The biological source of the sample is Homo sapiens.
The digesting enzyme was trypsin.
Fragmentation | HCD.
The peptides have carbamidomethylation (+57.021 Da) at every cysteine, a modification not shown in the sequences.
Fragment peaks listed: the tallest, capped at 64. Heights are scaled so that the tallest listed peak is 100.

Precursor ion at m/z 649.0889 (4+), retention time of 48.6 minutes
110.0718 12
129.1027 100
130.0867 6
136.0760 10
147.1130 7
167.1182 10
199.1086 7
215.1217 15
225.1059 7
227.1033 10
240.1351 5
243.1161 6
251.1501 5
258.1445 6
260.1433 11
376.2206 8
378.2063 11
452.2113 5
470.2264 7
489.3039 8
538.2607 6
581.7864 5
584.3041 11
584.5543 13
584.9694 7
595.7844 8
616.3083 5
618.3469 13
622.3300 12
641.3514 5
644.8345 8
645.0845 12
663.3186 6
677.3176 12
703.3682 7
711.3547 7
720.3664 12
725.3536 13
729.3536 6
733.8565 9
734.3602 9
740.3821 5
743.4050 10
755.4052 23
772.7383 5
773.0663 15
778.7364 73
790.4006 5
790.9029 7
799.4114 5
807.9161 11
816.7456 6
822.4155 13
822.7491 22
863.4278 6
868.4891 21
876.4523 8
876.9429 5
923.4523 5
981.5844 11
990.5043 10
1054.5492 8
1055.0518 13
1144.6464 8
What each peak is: 110.0718 -> imm H | 129.1027 -> y1-H2O | 130.0867 -> y1-NH3 | 136.0760 -> imm Y | 147.1130 -> y1 | 199.1086 -> int. PE-CO | 227.1033 -> int. PE | 243.1161 -> b2-NH3 | 251.1501 -> int. LH | 258.1445 -> y2-NH3 | 260.1433 -> b2 | 376.2206 -> y3 | 378.2063 -> y6++ | 470.2264 -> int. PEKD | 489.3039 -> y4 | 538.2607 -> b13+++ | 584.3041 -> y19++++ | 584.5543 -> y19++++ iso1 | 618.3469 -> y5 | 622.3300 -> y15+++ | 641.3514 -> y10++ | 644.8345 -> p-NH3++++ | 645.0845 -> p-NH3++++ iso1 | 703.3682 -> y17+++ | 711.3547 -> b6-H2O | 720.3664 -> int. PEKDLH | 725.3536 -> b12++ | 729.3536 -> b6 | 743.4050 -> y12++ | 755.4052 -> y6 | 778.7364 -> y19+++ | 799.4114 -> y13-NH3++ | 807.9161 -> y13++ | 822.4155 -> y20+++ | 822.7491 -> y20+++ iso1 | 863.4278 -> b14++ | 868.4891 -> y7 | 876.4523 -> y14++ | 981.5844 -> y8 | 990.5043 -> y16++ | 1054.5492 -> y17++ | 1055.0518 -> y17++ iso1 | 1144.6464 -> y9
Peptide: KMPEKDLHEGFHYIIHELTQK (99%)
Mods: none
Formula: C118H181N31O33S
Bond coverage: 17 of 20
Protein's organism: Homo sapiens
Order taken from the database: P3-E4, G10-F11, T19-Q20